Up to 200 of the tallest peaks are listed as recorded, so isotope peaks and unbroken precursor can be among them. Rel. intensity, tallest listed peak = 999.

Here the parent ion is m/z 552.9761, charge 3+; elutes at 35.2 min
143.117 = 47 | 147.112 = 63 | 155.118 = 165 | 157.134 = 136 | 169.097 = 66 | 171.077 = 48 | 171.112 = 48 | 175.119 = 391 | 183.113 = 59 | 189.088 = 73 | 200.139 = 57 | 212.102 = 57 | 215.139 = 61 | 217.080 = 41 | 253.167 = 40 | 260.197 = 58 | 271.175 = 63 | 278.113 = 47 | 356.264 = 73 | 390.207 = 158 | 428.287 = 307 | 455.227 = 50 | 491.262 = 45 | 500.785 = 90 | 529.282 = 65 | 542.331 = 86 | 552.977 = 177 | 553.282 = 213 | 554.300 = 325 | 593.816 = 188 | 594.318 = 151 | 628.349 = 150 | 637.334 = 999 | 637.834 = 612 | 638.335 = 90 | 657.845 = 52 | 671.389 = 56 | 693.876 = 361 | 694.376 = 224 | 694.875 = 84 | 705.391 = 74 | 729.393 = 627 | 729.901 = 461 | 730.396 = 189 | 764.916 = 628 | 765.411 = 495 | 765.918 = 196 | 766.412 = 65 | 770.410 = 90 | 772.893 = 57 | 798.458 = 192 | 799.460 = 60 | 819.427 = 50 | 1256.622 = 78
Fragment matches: 175.119 = y1+ +R | 390.207 = y4+ +ASG | 500.785 = y10++ | 593.816 = y12++ +GE | 637.334 = y13++ +S | 693.876 = y14++ +I | 729.393 = y15++ +A | 764.916 = y16++ +A | 200.139 = b2+ +KA | 271.175 = b3+ +A | 529.282 = y5-NH3+ | 628.349 = y6-NH3+ | 798.458 = y8-NH3+ | 1256.622 = y13-NH3+ | 183.113 = b2-NH3+ | 253.167 = b3-H2O+ | 552.977 = precursor+++ | 143.117 = int GL-CO | 171.112 = int GL | 594.318 = y12++ isotope | 637.834 = y13++ isotope | 638.335 = y13++ 2nd isotope | 694.376 = y14++ isotope | 694.875 = y14++ 2nd isotope | 729.901 = y15++ isotope | 765.411 = y16++ isotope | 765.918 = y16++ 2nd isotope | 799.460 = y8-NH3+ isotope
Putative peptide: KAAISGENAGLVRASGR
Estimated confidence: very high, 99%
Theoretical neutral mass: 1655.9067 Da; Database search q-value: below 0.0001; Protein: Inter-alpha-trypsin inhibitor heavy chain H1 (ITIH1, A0A9L0S1S1); Observed mass: 1655.906 Da

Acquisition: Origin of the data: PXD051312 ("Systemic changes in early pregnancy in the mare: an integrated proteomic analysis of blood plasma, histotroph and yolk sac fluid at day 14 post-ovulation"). The sample was taken from Equus caballus. The study examines systemic proteome changes in early equine pregnancy by comparing blood plasma from pregnant and non-pregnant Thoroughbred mares at day 14 after ovulation. Plasma results were aligned with proteomes of uterine fluid (histotroph) and conceptus yolk sac fluid from 14-day pregnant mares. The protein sample was treated with trypsin for digestion. Fragmented using HCD.